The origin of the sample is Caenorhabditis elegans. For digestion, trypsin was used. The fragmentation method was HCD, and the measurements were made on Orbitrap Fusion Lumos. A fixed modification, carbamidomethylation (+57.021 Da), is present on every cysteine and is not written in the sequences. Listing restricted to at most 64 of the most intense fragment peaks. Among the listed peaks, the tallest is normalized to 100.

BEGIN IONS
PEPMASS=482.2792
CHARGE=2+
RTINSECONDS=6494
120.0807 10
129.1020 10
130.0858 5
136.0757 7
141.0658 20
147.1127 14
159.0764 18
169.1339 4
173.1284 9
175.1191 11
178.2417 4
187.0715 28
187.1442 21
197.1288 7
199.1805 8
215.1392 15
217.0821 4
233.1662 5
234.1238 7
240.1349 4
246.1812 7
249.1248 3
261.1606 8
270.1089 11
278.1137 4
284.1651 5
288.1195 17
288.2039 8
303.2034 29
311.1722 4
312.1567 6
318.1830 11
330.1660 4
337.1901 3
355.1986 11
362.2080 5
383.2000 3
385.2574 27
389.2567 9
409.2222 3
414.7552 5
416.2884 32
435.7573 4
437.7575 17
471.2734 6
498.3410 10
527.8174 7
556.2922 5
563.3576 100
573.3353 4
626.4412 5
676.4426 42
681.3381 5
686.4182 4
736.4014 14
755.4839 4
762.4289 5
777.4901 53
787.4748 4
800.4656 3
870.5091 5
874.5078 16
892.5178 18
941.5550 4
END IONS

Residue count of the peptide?
Number of residues: 9.

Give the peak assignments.
147.1127 is y1 +K, 246.1812 is y2 +V, 303.2034 is y3 +G, 416.2884 is y4 +L, 563.3576 is y5 +F, 676.4426 is y6 +L, 777.4901 is y7 +T, 892.5178 is y8 +D, 187.0715 is b2 +AD, 288.1195 is b3 +T, 129.1020 is y1-H2O, 130.0858 is y1-NH3, 874.5078 is y8-H2O, 437.7575 is y8-H2O^2, 270.1089 is b3-H2O, 159.0764 is a2, 187.1442 is internal-TL-CO, 197.1288 is internal-TL-H2O, 215.1392 is internal-TL, 217.0821 is internal-DT, 233.1662 is internal-LF-CO, 261.1606 is internal-LF, 312.1567 is internal-DTL-H2O, 318.1830 is internal-FLG, 330.1660 is internal-DTL, 362.2080 is internal-TLF, 120.0807 is imm. F

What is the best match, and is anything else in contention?
1. ADTLFLGVK (confidence 99%)
Further peaks fit a co-eluting peptide: NFELADEKIPLR, charge 3, m/z 482.27; its peaks: 175.1191 is y1, 288.2039 is y2, 385.2574 is y3, 498.3410 is y4, 626.4412 is y5, 755.4839 is y6, 870.5091 is y7